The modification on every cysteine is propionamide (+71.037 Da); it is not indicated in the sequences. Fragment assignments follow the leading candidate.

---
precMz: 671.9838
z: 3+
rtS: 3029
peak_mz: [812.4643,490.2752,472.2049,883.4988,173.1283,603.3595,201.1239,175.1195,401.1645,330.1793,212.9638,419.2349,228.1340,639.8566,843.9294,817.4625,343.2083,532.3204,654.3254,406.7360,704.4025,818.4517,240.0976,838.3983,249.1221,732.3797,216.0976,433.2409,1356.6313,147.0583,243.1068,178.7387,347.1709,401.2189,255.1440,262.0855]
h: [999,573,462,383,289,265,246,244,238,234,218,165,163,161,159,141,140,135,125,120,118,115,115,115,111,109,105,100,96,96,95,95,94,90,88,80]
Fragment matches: 490.2752 [y4], 603.3595 [y5], 175.1195 [y1], 228.1340 [b2], 343.2083 [y3], 704.4025 [y6], 818.4517 [y7], 433.2409 [int TIFA], 401.2189 [y7-NH3++], 255.1440 [y2-NH3]
Proposed peptide: LNCSQGYTEENTIFAPR 90%
Calculated monoisotopic mass: 2012.9262 Da | Precursor mass error: +1.7 ppm | Backbone bonds with an ion: 7 of 16 | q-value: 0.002

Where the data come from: Material from Bos taurus was analysed. Sample details: strain: German Holstein; material: kidney cortex and medulla; medium: total mixed ration, 15% crude protein. Proteolytic enzyme: trypsin. Instrument used: Q Exactive HF.